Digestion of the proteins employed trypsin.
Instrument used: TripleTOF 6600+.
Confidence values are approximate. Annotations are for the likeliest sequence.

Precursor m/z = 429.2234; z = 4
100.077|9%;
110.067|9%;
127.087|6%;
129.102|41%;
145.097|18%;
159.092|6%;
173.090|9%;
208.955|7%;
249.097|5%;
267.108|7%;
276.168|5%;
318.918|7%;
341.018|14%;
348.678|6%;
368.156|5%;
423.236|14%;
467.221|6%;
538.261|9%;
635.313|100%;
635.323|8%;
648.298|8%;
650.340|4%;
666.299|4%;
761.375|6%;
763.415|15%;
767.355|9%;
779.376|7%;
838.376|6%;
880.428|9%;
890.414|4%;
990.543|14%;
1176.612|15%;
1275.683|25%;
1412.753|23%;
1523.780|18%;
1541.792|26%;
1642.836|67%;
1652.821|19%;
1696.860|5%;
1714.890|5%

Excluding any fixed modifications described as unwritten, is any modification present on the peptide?
No modification to report.

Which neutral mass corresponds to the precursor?
The neutral mass is 1712.864 Da, from (m/z − 1.00728) × 4.

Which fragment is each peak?
a2 145.097, W immonium 159.092, b2 173.090, int(EH-H2O) 249.097, int(EH) 267.108, y2 276.168, int(TEH) 368.156, y3 423.236, b5 538.261, y5 635.313, b13-H2O²⁺ 761.375, y6 763.415, b7 838.376, y8 990.543, b10 1176.612, y10 1275.683, y11 1412.753, y12-H2O 1523.780, y12 1541.792, y13 1642.836

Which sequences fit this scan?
{"ATEHVWNIKPDFTR": "99%"}

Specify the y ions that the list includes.
y2, y3, y5, y6, y8, y10, y11, y12 and y13.

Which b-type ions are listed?
b2, b5, b7 and b10.

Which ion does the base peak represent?
m/z 635.313 is due to y5, that is, the last 5 residues (PDFTR), charge 1+.